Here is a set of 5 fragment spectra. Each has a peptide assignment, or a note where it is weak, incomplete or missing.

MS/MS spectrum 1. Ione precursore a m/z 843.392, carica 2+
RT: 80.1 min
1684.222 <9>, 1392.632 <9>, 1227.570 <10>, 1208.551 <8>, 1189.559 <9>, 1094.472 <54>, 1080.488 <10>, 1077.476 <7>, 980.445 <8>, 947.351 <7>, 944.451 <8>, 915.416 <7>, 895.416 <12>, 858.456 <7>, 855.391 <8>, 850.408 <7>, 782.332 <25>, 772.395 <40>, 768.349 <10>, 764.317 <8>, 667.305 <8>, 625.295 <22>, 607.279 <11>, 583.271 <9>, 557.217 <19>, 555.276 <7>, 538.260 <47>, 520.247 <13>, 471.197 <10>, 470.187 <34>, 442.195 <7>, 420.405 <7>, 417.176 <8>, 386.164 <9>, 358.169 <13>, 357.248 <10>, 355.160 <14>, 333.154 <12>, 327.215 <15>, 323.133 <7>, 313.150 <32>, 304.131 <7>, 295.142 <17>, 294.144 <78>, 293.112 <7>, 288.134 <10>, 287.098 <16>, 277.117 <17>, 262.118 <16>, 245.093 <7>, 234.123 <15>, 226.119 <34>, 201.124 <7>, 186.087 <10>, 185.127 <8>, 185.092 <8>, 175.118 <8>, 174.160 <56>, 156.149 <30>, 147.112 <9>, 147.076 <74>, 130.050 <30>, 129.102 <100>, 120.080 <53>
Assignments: 294.144 = y2, 147.076 = y1, 1094.472 = b11, 120.080 = imm. F, 538.260 = b6, 226.119 = internal-PQ, 470.187 = internal-PQED, 313.150 = b3, 130.050 = y1-NH3, 625.295 = b7, 295.142 = b3-H2O, 277.117 = y2-NH3, 262.118 = internal-NF, 234.123 = internal-NF-CO, 355.160 = internal-PQE, 520.247 = b6-H2O, 333.154 = internal-ANF, 607.279 = b7-H2O, 186.087 = internal-AN, 1392.632 = b14, 583.271 = internal-PQEDI, 185.092 = b2, 185.127 = internal-IA, 442.195 = internal-SPQE, 850.408 = b9
Call: SPQPGASPQEDIANFQ
Confidence: high, 99%

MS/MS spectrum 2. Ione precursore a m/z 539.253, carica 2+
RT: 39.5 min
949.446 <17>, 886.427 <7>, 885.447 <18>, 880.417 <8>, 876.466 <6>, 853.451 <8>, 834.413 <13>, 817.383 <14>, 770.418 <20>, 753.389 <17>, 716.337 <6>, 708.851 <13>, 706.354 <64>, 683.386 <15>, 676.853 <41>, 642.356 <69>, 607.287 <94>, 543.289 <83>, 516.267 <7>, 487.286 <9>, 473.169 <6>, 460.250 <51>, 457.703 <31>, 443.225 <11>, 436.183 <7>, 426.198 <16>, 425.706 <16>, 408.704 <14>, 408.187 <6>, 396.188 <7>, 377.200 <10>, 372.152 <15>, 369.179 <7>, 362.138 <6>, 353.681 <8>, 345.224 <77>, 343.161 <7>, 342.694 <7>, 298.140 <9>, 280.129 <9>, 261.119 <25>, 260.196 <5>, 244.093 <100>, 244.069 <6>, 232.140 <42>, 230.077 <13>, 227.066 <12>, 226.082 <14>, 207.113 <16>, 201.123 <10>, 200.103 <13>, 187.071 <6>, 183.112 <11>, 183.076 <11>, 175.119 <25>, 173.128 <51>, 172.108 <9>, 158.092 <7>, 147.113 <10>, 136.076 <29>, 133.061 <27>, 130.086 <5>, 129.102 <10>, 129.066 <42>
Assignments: 244.093 = b3, 607.287 = y5, 543.289 = y5-CH4SO, 345.224 = y3, 642.356 = y6-CH4SO, 706.354 = y6, 460.250 = y4, 129.066 = b2, 232.140 = y2, 175.119 = y1, 770.418 = y7-CH4SO, 885.447 = y8-CH4SO, 949.446 = y8, 372.152 = b4, 408.704 = y7-H2O++, 817.383 = y7-NH3, 226.082 = b3-H2O, 834.413 = y7, 443.225 = y4-NH3, 353.681 = y6++, 158.092 = y1-NH3, 343.161 = internal-DQV, 187.071 = internal-AD, 362.138 = internal-VM(+15.99)D
Call: GADQVM(+15.99)DLGR
Confidence: high, 99%

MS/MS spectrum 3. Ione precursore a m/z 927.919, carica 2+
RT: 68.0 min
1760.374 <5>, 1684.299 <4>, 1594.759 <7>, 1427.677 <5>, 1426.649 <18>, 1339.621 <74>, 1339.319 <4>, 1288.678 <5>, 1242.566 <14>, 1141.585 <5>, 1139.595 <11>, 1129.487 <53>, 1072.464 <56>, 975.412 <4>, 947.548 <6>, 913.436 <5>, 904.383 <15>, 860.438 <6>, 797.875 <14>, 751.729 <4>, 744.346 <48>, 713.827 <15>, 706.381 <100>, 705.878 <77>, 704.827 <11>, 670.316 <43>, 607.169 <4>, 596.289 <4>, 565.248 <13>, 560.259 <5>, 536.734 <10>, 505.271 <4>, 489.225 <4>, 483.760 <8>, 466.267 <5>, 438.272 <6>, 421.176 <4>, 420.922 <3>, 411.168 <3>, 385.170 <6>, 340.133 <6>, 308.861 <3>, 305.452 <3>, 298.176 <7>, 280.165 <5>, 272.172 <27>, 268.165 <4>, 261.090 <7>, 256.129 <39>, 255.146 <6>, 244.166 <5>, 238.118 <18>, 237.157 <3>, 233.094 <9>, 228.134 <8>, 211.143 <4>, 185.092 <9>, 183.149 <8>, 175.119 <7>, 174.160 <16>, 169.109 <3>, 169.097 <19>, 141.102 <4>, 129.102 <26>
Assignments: 1339.621 = y13, 1072.464 = y10, 1129.487 = y11, 744.346 = y7, 670.316 = y13++, 256.129 = internal-PAS, 272.172 = y2, 169.097 = internal-PA, 1426.649 = y14, 238.118 = internal-PAS-H2O, 713.827 = y14++, 904.383 = y8, 797.875 = y16++, 1242.566 = y12, 565.248 = y11++, 704.827 = y14-H2O++, 536.734 = y10++, 185.092 = internal-SP, 233.094 = a2, 183.149 = internal-PL-CO, 261.090 = b2, 1594.759 = y16, 298.176 = internal-SPL, 175.119 = y1, 340.133 = b3-H2O, 255.146 = y2-NH3, 280.165 = internal-SPL-H2O, 466.267 = internal-PASPL, 560.259 = y5, 268.165 = internal-PLG, 596.289 = internal-PLGPAC(+57.02), 211.143 = internal-PL, 141.102 = internal-PA-CO, 975.412 = y9, 489.225 = y4, 411.168 = b4-H2O
Call: EMPASPLGPAC(+57.02)PSAGC(+57.02)PR
Confidence: high, 99%

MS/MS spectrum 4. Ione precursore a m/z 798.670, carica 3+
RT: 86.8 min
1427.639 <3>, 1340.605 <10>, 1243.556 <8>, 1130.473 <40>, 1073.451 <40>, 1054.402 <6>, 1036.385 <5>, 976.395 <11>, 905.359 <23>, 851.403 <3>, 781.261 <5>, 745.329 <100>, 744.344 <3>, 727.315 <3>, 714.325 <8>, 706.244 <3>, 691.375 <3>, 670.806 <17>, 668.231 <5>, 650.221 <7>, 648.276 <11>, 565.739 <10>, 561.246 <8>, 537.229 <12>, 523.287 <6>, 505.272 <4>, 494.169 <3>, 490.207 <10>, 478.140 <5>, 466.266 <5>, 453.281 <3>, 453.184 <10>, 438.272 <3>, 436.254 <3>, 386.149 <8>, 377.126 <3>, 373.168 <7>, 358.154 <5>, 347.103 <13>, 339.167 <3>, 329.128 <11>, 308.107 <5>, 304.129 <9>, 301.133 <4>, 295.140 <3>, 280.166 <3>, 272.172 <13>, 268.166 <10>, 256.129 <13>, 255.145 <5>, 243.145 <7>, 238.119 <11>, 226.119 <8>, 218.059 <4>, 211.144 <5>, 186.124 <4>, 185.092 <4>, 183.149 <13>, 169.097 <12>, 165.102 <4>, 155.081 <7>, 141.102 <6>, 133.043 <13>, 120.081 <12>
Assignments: none
Call: no confident match

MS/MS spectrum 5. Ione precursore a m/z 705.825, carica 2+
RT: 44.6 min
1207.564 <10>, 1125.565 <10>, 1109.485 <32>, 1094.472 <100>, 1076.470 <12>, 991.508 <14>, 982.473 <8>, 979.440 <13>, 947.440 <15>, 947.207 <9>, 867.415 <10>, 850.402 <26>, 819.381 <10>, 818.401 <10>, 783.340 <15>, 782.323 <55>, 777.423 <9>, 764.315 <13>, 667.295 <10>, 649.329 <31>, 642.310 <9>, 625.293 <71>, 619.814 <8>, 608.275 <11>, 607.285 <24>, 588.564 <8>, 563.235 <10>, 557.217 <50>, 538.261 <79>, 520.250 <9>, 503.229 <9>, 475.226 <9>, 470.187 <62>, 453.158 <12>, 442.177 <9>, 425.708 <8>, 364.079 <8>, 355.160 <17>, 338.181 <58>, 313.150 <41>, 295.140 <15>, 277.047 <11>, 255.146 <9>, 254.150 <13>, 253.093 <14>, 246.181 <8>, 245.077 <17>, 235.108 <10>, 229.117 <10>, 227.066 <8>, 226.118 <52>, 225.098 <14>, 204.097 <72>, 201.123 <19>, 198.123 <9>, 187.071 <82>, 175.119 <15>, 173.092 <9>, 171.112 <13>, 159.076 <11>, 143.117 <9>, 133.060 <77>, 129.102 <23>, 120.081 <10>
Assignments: 1094.472 = b11, 187.071 = y2-NH3, 538.261 = b6, 133.060 = y1, 204.097 = y2, 625.293 = b7, 470.187 = internal-PQED, 226.118 = internal-PQ, 313.150 = b3, 850.402 = b9, 607.285 = b7-H2O, 201.123 = internal-DI-CO, 245.077 = internal-ED, 355.160 = internal-PQE, 295.140 = b3-H2O, 979.440 = b10, 1076.470 = b11-H2O, 159.076 = internal-AS, 229.117 = internal-DI, 1207.564 = b12, 198.123 = internal-PQ-CO, 520.250 = b6-H2O, 227.066 = internal-ED-H2O
Call: SPQPGASPQEDIAN
Confidence: high, 99%

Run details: The sample material stems from Homo sapiens. The digest was prepared with trypsin. The mass spectrometer used was Q Exactive, with HCD as the fragmentation method.